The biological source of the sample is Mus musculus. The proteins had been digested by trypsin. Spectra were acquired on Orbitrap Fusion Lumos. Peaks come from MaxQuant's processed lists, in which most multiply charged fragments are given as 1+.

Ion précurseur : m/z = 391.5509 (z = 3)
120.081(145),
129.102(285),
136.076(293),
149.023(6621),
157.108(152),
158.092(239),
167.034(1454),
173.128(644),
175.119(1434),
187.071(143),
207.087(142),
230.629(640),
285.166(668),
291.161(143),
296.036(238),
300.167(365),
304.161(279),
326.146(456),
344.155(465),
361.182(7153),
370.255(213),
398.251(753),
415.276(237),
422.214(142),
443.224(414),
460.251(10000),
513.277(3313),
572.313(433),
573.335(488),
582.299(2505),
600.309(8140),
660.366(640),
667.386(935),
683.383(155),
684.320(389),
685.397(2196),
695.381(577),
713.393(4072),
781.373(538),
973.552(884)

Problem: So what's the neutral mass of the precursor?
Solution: 1171.631 Da, which is the difference m/z − 1.00728 multiplied by 3.

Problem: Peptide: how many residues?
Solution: A total of 10 residues.

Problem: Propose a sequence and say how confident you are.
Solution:
* RQLDSIVGER | almost certain, 99%

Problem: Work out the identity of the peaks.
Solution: 175.119 y1 +R, 304.161 y2 +E, 361.182 y3 +G, 460.251 y4 +V, 230.629 y4++, 573.335 y5 +I, 660.366 y6 +S, 285.166 b2 +RQ, 398.251 b3 +L, 513.277 b4 +D, 600.309 b5 +S, 713.393 b6 +I, 157.108 y1-H2O, 158.092 y1-NH3, 344.155 y3-NH3, 443.224 y4-NH3, 582.299 b5-H2O, 695.381 b6-H2O, 370.255 a3, 572.313 a5, 685.397 a6, 187.071 internal-GE